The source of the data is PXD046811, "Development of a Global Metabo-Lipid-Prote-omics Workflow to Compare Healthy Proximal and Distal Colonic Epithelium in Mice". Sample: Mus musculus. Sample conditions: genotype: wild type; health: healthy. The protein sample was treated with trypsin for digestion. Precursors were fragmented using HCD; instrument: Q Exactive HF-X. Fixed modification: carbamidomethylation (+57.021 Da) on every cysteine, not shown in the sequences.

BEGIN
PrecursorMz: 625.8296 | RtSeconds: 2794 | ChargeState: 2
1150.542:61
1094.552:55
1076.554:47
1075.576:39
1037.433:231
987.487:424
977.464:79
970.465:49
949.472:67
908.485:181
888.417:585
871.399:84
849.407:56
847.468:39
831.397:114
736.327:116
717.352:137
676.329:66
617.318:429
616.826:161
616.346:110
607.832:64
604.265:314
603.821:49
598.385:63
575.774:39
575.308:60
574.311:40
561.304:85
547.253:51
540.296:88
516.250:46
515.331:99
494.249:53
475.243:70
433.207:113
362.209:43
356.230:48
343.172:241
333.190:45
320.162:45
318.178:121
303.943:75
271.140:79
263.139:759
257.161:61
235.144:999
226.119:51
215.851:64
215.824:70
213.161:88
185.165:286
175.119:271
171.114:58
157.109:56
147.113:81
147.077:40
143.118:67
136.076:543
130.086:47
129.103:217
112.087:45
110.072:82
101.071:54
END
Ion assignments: imm. Q at 101.07; imm. R-NH3 at 112.09; imm. Y at 136.08; y1-H2O at 157.11; y1 at 175.12; y2-NH3 at 257.16; b3 at 343.17; y4 at 515.33; parent-H2O++ at 616.83; parent-NH3++ at 617.32; b6 at 736.33; b7-H2O at 831.40; b7 at 849.41; y7 at 908.49; a8 at 949.47; b8 at 977.46; y9 at 1094.55
Proposed sequence: RADTYELQVR
Conf.: very high
PTMs: none
Chemical formula: C53H87N17O18
Calculated monoisotopic mass: 1249.6415 Da
Precursor error: +2.5 ppm
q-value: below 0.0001
Neutral mass: 1249.645 Da